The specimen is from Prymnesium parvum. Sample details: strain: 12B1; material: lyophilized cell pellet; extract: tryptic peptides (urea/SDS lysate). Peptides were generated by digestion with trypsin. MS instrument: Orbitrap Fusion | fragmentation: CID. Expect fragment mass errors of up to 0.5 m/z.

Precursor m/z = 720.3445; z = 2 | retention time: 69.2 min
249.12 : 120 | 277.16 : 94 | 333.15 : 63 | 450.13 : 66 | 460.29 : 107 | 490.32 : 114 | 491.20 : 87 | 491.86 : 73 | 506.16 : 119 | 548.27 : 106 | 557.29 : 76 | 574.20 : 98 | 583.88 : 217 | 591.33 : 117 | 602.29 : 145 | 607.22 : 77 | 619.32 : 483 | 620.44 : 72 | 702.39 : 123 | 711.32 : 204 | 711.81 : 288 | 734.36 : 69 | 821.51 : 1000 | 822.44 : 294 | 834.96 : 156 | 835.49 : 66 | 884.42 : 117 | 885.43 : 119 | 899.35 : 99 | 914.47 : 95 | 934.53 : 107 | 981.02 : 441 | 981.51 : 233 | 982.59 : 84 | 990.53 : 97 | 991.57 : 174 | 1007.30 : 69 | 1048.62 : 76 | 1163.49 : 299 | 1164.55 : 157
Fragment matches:
490.32	y4
734.36	y6 +DE
821.51	y7 +S
934.53	y8 +I
1048.62	y9 +N
1163.49	y10 +D
277.16	b2 +YL
506.16	b4 +DN
249.12	a2
591.33	a5
602.29	b5-17 or y5-17
619.32	y5 or b5
711.32	precursor-18(2+)
822.44	y7 13C
1164.55	y10 13C
Possible sequences:
* YLDNISDEEITK (very strong)
Error: -5.8 ppm | Explained intensity: 52% | Bond coverage: 6 of 11 | Protein match: phosphoglycerate mutase (2,3-diphosphoglycerate-dependent) (AB1Y20_011002, A0AB34IMS7) | Order taken from the database: Y1-L2, D7-E8, E9-K12